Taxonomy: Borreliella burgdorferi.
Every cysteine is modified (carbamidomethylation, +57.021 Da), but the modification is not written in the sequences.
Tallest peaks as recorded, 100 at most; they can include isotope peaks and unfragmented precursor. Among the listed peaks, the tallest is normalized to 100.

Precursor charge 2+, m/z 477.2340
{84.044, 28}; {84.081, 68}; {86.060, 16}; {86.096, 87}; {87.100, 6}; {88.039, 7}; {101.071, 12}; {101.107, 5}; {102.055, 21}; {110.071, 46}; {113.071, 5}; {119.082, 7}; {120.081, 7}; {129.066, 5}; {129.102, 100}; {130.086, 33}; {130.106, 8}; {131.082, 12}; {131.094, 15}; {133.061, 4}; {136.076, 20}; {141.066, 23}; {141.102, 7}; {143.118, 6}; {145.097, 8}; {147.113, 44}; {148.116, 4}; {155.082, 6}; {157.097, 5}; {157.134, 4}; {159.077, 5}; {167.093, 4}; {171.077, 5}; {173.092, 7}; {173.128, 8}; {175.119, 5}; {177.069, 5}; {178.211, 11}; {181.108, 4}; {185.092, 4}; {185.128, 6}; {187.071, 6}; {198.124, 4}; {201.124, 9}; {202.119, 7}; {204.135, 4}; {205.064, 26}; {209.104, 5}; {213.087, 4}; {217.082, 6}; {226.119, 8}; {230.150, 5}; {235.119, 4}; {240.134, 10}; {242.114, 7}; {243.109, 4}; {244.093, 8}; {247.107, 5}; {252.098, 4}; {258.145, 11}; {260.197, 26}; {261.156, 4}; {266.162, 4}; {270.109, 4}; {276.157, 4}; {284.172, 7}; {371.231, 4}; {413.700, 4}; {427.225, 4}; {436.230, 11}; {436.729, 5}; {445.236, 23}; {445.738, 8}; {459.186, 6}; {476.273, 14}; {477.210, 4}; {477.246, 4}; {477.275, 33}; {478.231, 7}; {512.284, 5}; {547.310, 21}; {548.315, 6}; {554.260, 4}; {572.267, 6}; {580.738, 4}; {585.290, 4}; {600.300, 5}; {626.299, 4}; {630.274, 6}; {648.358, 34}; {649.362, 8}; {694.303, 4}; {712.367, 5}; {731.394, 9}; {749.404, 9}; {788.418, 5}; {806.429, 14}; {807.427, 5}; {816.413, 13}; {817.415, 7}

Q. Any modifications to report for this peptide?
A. Yes. Mods: oxidation on M1.

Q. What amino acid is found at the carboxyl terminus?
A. Lysine [K].

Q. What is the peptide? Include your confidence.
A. M[Oxidation]GTTASELK (99%)

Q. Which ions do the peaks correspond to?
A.
mz,ion
84.04,imm(E-H2O)
84.08,imm(K-NH3)
86.10,imm(L/I)
87.10,imm(L/I) M+1
101.11,imm(K)
102.06,imm(E)
129.10,y1-H2O
130.09,y1-NH3
130.11,y1-H2O M+1
141.07,b2-CH4SO
147.11,y1
148.12,y1 M+1
177.07,a2
205.06,b2
242.11,b3-CH4SO
260.20,y2
371.23,y3-H2O
445.24,prec-CH4SO++
445.74,prec-CH4SO++ M+1
547.31,y5
548.32,y5 M+1
630.27,b7-CH4SO
648.36,y6
649.36,y6 M+1
731.39,y7-H2O
749.40,y7
788.42,y8-H2O
806.43,y8
807.43,y8 M+1

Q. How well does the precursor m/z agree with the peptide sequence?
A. That is an error of -0.1 ppm, since the calculated m/z is 477.2341.

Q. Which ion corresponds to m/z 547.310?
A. m/z 547.310 is labelled y5, which refers to the last 5 residues (ASELK), charge 1+.

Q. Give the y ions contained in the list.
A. y1, y2, y5, y6, y7 and y8.